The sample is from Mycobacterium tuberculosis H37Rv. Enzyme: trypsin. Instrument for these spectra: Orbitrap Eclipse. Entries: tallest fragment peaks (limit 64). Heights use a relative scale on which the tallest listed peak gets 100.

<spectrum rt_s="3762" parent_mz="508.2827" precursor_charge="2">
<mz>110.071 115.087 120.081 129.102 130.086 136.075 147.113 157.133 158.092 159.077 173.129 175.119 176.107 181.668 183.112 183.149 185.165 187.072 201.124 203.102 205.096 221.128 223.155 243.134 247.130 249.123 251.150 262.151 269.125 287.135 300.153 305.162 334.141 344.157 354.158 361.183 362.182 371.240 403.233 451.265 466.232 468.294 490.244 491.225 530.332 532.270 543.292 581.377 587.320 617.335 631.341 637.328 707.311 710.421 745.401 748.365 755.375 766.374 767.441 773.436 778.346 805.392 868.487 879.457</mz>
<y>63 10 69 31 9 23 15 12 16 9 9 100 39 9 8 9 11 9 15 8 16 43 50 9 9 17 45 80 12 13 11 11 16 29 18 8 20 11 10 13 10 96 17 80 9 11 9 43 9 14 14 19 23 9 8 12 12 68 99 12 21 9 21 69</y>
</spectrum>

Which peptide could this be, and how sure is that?
FTGELPPVR - 0.99

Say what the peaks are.
m/z 175.119: y1
m/z 371.240: y3
m/z 468.294: y4
m/z 581.377: y5
m/z 710.421: y6
m/z 767.441: y7
m/z 868.487: y8
m/z 249.123: b2
m/z 158.092: y1-NH3
m/z 451.265: y4-NH3
m/z 221.128: a2
m/z 300.153: GEL internal
m/z 120.081: imm(F)
Probable co-eluting peptide: HLELFDSR (2+, m/z 508.76): b2 251.150, y2 262.151, y5 637.328, b6 755.375, y6 766.374, y7 879.457